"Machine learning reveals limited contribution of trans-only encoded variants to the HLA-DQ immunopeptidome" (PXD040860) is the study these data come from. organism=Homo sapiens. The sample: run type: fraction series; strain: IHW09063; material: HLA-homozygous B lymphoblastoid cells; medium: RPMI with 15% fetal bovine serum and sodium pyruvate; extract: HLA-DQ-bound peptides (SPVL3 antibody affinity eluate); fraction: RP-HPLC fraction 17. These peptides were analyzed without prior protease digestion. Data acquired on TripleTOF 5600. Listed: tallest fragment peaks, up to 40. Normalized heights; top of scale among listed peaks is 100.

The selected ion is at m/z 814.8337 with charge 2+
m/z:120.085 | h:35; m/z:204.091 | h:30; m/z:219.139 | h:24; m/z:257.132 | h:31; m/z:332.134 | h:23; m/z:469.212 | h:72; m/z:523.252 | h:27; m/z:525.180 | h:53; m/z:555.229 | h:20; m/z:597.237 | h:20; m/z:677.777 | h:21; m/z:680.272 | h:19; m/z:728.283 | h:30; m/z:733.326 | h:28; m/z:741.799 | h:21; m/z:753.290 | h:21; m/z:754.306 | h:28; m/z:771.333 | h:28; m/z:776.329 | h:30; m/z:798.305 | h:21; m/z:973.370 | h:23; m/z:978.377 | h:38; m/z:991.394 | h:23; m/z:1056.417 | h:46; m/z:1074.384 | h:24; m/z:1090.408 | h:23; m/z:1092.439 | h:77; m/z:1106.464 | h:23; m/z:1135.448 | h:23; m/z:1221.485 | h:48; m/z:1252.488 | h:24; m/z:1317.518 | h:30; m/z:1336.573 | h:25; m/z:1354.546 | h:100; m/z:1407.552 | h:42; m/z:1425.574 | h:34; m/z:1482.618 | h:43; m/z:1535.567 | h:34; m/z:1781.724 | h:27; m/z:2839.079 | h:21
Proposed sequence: DFNSDTHSSTFDAGAG
Estimated confidence: very likely
Alternative assignments: none in contention
Elemental formula: C67H93N19O29
Monoisotopic mass: 1627.6387 Da
Explained intensity: 43%
Bonds covered: 7 of 15
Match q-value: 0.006
From protein: Glyceraldehyde-3-phosphate dehydrogenase (GAPDH, P04406)
Location: 285-300
Protein's organism: Homo sapiens
Fragment assignments:
ion	m/z
Imm-F	120.09
y4-H2O	257.13
b12++	677.78
b6	680.27
b14++	741.80
b9-H2O	973.37
b9	991.39
b10	1092.44
b11-H2O	1221.49
y13	1252.49
b12-H2O	1336.57
b12	1354.55
b13-H2O	1407.55
b13	1425.57
b14	1482.62